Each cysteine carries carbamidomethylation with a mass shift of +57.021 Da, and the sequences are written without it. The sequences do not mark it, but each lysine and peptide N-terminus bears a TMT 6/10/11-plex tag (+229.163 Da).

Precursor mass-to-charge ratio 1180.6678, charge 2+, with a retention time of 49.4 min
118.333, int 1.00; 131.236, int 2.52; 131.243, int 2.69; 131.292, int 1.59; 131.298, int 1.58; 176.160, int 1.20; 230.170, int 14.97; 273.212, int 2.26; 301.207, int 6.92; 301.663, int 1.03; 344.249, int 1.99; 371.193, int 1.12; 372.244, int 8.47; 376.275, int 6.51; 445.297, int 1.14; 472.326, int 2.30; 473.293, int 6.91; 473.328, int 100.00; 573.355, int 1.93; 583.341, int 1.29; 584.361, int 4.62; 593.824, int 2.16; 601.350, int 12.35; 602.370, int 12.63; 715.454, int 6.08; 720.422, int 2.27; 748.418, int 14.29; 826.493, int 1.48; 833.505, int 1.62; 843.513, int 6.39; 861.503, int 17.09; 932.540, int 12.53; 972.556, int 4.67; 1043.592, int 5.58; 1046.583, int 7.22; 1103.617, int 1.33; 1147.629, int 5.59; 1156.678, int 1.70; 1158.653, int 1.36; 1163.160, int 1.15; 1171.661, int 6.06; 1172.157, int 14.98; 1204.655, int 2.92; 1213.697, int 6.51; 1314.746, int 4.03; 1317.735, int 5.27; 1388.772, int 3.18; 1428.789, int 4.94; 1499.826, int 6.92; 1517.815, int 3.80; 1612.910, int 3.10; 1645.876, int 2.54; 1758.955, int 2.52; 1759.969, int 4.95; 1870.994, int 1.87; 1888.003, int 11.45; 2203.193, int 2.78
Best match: AATQFLANTGLAEQLEPK (0.99)
Modifications: only the fixed ones | Chemical formula: C100[13C]8H176N24[15N]2O32 | Monoisotopic mass: 2359.3153 Da | Taxon: Oceanidesulfovibrio marinus | Residues whose order the peaks leave open: none
Fragment ions: intact tag at 230.170 | a1 at 273.212 | b1 at 301.207 | a2 at 344.249 | int(EQL) at 371.193 | b2 at 372.244 | y1 at 376.275 | a3 at 445.297 | b3 at 473.293 | y2 at 473.328 | a4 at 573.355 | b4-H2O at 583.341 | y3-H2O at 584.361 | b4 at 601.350 | y3 at 602.370 | y4 at 715.454 | a5 at 720.422 | b5 at 748.418 | y5-NH3 at 826.493 | a6 at 833.505 | y5 at 843.513 | b6 at 861.503 | b7 at 932.540 | y6 at 972.556 | y7 at 1043.592 | b8 at 1046.583 | b9 at 1147.629 | y8 at 1156.678 | precursor-H2O²⁺ at 1171.661 | precursor-NH3²⁺ at 1172.157 | b10 at 1204.655 | y9 at 1213.697 | y10 at 1314.746 | b11 at 1317.735 | b12 at 1388.772 | y11 at 1428.789 | y12 at 1499.826 | b13 at 1517.815 | y13 at 1612.910 | b14 at 1645.876 | b15 at 1758.955 | y14 at 1759.969 | b16 at 1888.003

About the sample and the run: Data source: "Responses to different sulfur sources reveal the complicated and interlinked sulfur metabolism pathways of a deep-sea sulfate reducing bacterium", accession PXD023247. The analysed material came from Oceanidesulfovibrio marinus. Sample conditions: run type: fraction series; strain: CS1; material: cells. For digestion, trypsin was used. MS2 spectra: HCD, acquired on Q Exactive Plus.